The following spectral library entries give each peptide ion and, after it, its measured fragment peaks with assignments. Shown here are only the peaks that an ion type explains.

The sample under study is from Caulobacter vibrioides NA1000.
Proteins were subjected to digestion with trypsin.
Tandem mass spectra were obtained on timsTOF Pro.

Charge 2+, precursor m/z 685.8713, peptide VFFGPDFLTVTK
{920.510, 1.000} (y8)
{977.528, 0.856} (y9)
{1124.595, 0.247} (y10)
{562.807, 0.199} (y10^2+)
{708.418, 0.171} (y6)
{448.277, 0.167} (y4)
{247.142, 0.161} (b2)
{219.149, 0.126} (a2)
{267.148, 0.113} (internal FF-28)
{394.213, 0.102} (b3)
{451.238, 0.092} (b4)
{636.331, 0.087} (y11^2+)
{295.144, 0.054} (internal FF)
{1271.671, 0.054} (y11)
{823.449, 0.050} (y7)
{574.284, 0.044} (internal PDFLT)
{1106.573, 0.041} (y10-18)
{561.363, 0.039} (y5)
{347.225, 0.034} (y3)
{960.509, 0.030} (y9-17)
{645.307, 0.027} (b6-18)
Reliability: very high, 99%

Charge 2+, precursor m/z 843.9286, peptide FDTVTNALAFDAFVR
{749.347, 1.000} (b7)
{1224.641, 0.879} (y11)
{938.514, 0.753} (y8)
{364.150, 0.673} (b3)
{1123.598, 0.644} (y10)
{825.430, 0.585} (y7)
{1686.855, 0.551} (precursor)
{607.316, 0.525} (y5)
{435.224, 0.366} (a4)
{754.391, 0.347} (y6)
{564.266, 0.265} (b5)
{346.137, 0.155} (b3-18)
{732.326, 0.143} (b7-17)
{492.292, 0.129} (y4)
{704.359, 0.121} (y13-17^2+)
{862.428, 0.121} (b8)
{274.186, 0.120} (y2)
{421.258, 0.113} (y3)
{463.215, 0.108} (b4)
{405.179, 0.104} (internal AFDA)
Reliability: very high, 99%

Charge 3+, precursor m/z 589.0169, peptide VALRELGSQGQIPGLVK
{513.338, 1.000} (y5)
{811.499, 0.417} (y8)
{626.421, 0.350} (y6)
{1594.931, 0.239} (y15)
{808.471, 0.150} (b8-18)
{739.446, 0.146} (b7)
{1011.564, 0.118} (b10)
{569.347, 0.098} (b5)
{833.488, 0.077} (y16^2+)
{954.525, 0.077} (b9)
{1139.609, 0.072} (b11)
{754.488, 0.068} (y7)
Reliability: very high, 99%

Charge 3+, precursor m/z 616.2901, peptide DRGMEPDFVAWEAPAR
{729.367, 1.000} (y6)
{800.406, 0.854} (y7)
{414.244, 0.762} (y4)
{543.288, 0.731} (y5)
{801.318, 0.665} (b7)
{948.389, 0.569} (b8)
{589.236, 0.362} (b5)
{1047.453, 0.294} (b9)
{365.186, 0.246} (y6^2+)
{343.208, 0.217} (y3)
{1119.486, 0.175} (b10 13C)
{1118.483, 0.166} (b10)
{899.470, 0.130} (y8)
{610.621, 0.122} (precursor-17^3+)
{326.182, 0.065} (y3-17)
{1029.454, 0.065} (b9-18)
{400.706, 0.063} (y7^2+)
{717.318, 0.059} (b12^2+)
{397.221, 0.056} (y4-17)
Reliability: very high, 99%

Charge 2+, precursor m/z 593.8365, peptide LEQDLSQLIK
{944.539, 1.000} (y8)
{588.372, 0.601} (y5)
{816.481, 0.447} (y7)
{926.532, 0.344} (y8-18)
{701.456, 0.312} (y6)
{1073.589, 0.250} (y9)
{927.510, 0.214} (y8-17)
{371.194, 0.188} (b3)
{668.329, 0.176} (b6-18)
{444.212, 0.160} (internal QDLS)
{501.342, 0.149} (y4)
{215.137, 0.148} (a2)
{243.133, 0.133} (b2)
{1055.568, 0.116} (y9-18)
{260.199, 0.109} (y2)
{373.278, 0.104} (y3)
{571.346, 0.091} (y5-17)
{442.263, 0.088} (internal LSQL)
{329.183, 0.084} (internal LSQ)
{472.774, 0.083} (y8^2+)
{484.319, 0.070} (y4-17)
{796.382, 0.064} (b7-18)
{814.389, 0.063} (b7)
{229.117, 0.059} (internal DL)
{486.227, 0.057} (b4)
{351.232, 0.054} (y6^2+)
{458.226, 0.053} (a4)
Reliability: very high, 99%

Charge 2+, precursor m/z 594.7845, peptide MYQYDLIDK
{766.405, 1.000} (y6)
{894.447, 0.769} (y7)
{262.143, 0.539} (y2)
{1057.518, 0.523} (y8)
{520.242, 0.454} (internal QYDL)
{603.331, 0.446} (y5)
{877.443, 0.254} (y7-17)
Reliability: very high, 99%